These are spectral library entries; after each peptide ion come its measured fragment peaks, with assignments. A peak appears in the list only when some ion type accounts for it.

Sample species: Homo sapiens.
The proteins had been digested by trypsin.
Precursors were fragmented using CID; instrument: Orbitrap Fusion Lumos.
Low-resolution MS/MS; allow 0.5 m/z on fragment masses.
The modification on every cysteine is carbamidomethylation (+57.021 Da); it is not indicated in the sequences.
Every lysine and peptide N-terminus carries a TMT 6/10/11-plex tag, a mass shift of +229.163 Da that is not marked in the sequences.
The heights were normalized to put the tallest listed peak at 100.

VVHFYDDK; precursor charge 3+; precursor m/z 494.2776
-----
283.22 76 (b3^2)
329.31 6 (b1)
356.81 73 (b4^2)
376.34 52 (y1)
377.34 4 (y1+i)
400.43 2 (a2)
428.37 30 (b2)
438.39 32 (b5^2)
458.83 26 (y5^2)
488.37 20 (precursor-H2O^3)
527.31 3 (y6^2)
537.45 8 (a3)
553.36 21 (b7^2)
565.44 99 (b3)
566.39 7 (b3+i)
588.41 3 (y3-H2O)
606.43 100 (y3)
607.38 9 (y3+i)
712.50 10 (b4)
769.46 65 (y4)
770.41 7 (y4+i)
916.56 7 (y5)
-----
Est. probability: 99%

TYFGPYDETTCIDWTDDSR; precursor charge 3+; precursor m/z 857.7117
-----
262.16 8 (y2)
377.24 6 (y3)
492.26 22 (y4)
494.37 8 (b2)
584.63 10 (y9^2)
593.33 52 (y5)
594.30 15 (y5+i)
602.07 18 (b8^2)
635.03 10 (y10^2)
641.40 15 (b3)
642.44 6 (b3+i)
652.63 33 (b9^2)
685.18 39 (y11^2)
694.18 76 (b10-H2O^2)
698.42 10 (b4)
702.88 6 (b10^2)
774.19 54 (b11-H2O^2)
779.45 32 (y6)
780.45 17 (y6+i)
783.24 10 (b11^2)
839.35 9 (b12^2)
876.43 11 (y7-H2O)
894.46 100 (y7)
895.46 52 (y7+i)
958.54 11 (b6)
989.85 13 (b14^2)
1007.52 28 (y8)
1008.57 20 (y8+i)
1073.60 7 (b7)
1167.58 20 (y9)
1168.55 16 (y9+i)
1202.64 11 (b8)
1268.62 8 (y10)
1303.63 12 (b9)
1304.66 12 (b9+i)
1404.71 13 (b10)
1405.69 14 (b10+i)
-----
Est. probability: 99%

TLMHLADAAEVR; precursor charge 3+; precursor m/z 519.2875
-----
274.23 29 (y2)
356.73 100 (b4^2)
403.29 3 (y3)
413.36 60 (b5^2)
444.37 4 (b2)
448.87 41 (b6^2)
474.35 10 (y4)
491.31 9 (y9^2)
506.37 41 (b7^2)
513.40 7 (precursor-H2O^3)
541.88 20 (b8^2)
545.36 20 (y5)
546.34 2 (y5+i)
575.38 48 (b3)
576.35 4 (b3+i)
577.42 15 (b9^2)
641.95 58 (b10^2)
660.42 44 (y6)
661.36 4 (y6+i)
691.49 2 (b11^2)
694.47 2 (b4-H2O)
712.47 27 (b4)
731.40 75 (y7)
732.41 8 (y7+i)
844.55 22 (y8)
845.53 3 (y8+i)
-----
Est. probability: 99%

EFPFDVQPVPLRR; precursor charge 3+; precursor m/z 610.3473
-----
271.23 5 (y4^2)
359.27 3 (b1)
369.26 13 (y6^2)
433.33 9 (y7^2)
482.90 100 (b6^2 or y8^2)
506.30 13 (b2)
507.29 2 (b2+i)
523.35 22 (y4-H2O)
541.43 16 (y4)
662.40 3 (y11^2)
720.53 12 (y6-NH3)
736.00 7 (y12^2)
737.55 25 (y6)
738.53 3 (y6+i)
750.48 4 (b4)
828.05 15 (b12^2)
865.55 74 (y7)
866.55 7 (y7+i)
964.53 10 (b6)
1061.70 2 (y9-H2O)
1062.65 3 (y9-NH3)
1092.59 8 (b7)
-----
Est. probability: 99%

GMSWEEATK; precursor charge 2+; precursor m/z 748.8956
-----
287.25 19 (b1)
376.27 56 (y1)
390.21 19 (a2)
418.27 30 (b2)
477.36 59 (y2 or a3)
505.33 40 (b3)
548.40 87 (y3)
659.48 12 (y4-H2O)
663.44 23 (a4)
673.37 9 (b4-H2O)
677.48 77 (y4)
691.33 42 (b4)
740.00 98 (precursor-H2O^2)
788.45 9 (y5-H2O)
792.49 16 (a5)
806.56 51 (y5)
820.50 87 (b5)
949.46 100 (b6)
950.59 7 (b6+i)
992.61 57 (y6)
993.51 7 (y6+i)
1020.53 55 (b7)
1079.66 68 (y7)
1103.59 11 (b8-H2O)
1121.58 43 (b8)
1210.68 18 (y8)
-----
Est. probability: 99%

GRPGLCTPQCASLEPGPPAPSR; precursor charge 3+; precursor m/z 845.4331
-----
312.87 3 (y6^2)
389.88 3 (y8^2)
486.30 3 (b7^2)
527.43 4 (y5)
599.15 9 (b9^2)
624.44 5 (y6)
625.40 2 (y6+i)
679.18 13 (b10^2)
681.45 5 (y7)
714.71 16 (b11^2)
758.22 26 (b12^2)
778.52 71 (y8)
779.50 43 (y8+i)
782.74 3 (y15^2)
805.82 8 (b13-H2O^2 or b13-NH3^2)
814.22 11 (b13^2)
870.63 5 (b6)
879.36 100 (b14^2)
907.54 7 (y9)
908.54 5 (y9+i)
927.72 3 (b15^2)
954.59 4 (b7-NH3)
971.53 4 (b7)
972.56 3 (b7+i)
1020.64 5 (y10)
1021.59 4 (y10+i)
1107.66 9 (y11)
1108.68 6 (y11+i)
1180.78 4 (b21^2)
1756.96 3 (b14)
-----
Est. probability: 99%